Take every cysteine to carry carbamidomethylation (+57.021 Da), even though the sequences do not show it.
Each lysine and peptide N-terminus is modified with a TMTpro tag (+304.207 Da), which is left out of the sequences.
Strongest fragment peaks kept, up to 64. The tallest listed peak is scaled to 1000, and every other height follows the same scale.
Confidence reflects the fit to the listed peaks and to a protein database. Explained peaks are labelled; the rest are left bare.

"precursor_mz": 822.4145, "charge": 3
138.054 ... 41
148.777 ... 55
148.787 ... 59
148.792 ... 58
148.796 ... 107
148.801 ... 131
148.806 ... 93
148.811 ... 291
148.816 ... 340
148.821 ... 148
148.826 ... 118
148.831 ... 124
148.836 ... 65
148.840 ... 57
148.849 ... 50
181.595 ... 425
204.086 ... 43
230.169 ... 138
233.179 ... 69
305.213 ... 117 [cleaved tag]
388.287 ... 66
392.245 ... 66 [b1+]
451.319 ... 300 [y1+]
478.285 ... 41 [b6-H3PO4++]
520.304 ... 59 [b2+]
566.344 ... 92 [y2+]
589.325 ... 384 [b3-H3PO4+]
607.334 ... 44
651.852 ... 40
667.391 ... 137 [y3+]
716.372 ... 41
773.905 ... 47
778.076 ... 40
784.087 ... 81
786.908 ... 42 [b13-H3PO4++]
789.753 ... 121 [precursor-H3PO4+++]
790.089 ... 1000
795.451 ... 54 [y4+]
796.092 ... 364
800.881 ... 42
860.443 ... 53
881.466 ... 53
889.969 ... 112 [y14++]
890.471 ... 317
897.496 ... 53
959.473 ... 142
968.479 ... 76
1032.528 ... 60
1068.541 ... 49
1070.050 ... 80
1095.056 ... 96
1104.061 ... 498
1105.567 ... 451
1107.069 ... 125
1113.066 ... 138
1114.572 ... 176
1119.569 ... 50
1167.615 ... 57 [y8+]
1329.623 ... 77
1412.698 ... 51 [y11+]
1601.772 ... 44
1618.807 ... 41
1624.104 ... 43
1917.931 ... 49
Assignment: SQS[Phospho]PLRGGMTEAAQTDK, 99%
Modifications: phosphorylation on S3; Theoretical neutral mass: 2464.2278 Da; Precursor mass error: -2.5 ppm; Matched intensity: 19%; Bonds covered: 9 of 16; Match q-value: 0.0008; Source protein: BAG family molecular chaperone regulator 3 (Bag3, Q9JLV1); Residues the ladder does not order: P4-R6, G7-M9, T10-A13

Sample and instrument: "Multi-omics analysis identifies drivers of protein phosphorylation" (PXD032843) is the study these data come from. The sample under study is from Mus musculus. Sample details: strain: Collaborative Cross strains (mixed in multiplex); material: heart; treatment: fasted 6 hours; extract: Fe-NTA phosphopeptide enrichment; multiplexed samples: male and female mice of 58 Collaborative Cross strains plus pooled reference. The peptides come from proteins digested with trypsin. Fragmented by HCD.